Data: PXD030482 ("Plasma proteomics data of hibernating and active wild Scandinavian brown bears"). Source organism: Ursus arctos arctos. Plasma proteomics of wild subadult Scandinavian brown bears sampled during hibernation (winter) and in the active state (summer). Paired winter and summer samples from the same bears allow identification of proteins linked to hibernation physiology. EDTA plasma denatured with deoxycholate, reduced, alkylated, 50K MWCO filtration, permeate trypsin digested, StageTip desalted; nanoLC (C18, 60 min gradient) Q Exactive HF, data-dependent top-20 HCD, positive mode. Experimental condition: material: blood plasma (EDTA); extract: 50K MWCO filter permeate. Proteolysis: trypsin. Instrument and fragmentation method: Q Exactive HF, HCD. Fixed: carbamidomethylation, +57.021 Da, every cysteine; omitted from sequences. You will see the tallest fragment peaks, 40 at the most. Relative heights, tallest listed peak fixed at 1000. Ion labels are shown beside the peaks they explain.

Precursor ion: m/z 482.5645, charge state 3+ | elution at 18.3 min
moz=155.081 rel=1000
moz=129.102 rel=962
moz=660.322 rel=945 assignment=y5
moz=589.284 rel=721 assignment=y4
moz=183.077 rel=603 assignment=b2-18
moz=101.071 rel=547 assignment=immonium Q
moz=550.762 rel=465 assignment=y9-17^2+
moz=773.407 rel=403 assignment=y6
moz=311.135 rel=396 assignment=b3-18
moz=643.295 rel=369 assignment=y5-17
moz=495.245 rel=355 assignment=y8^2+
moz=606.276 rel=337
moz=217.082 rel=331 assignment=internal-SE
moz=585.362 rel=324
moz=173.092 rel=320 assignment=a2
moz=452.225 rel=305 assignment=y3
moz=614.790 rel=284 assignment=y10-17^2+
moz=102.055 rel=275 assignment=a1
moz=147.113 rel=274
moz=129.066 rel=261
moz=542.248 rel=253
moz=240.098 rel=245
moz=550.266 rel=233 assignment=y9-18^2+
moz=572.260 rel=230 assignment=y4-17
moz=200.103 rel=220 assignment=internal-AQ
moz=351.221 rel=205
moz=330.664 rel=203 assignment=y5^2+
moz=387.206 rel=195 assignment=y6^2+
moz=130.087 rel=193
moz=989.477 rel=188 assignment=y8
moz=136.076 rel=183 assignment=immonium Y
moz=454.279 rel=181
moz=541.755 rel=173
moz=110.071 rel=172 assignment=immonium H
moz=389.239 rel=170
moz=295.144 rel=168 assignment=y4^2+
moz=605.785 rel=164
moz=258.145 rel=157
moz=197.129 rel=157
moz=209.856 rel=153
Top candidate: EAQQSEIAHRYN
Conf.: probable
Modified residues: none
Elemental formula: C60H92N20O22
Calculated mass: 1444.6695 Da
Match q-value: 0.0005
Order not shown by the fragments: E1-Q4, S5-E6, R10-N12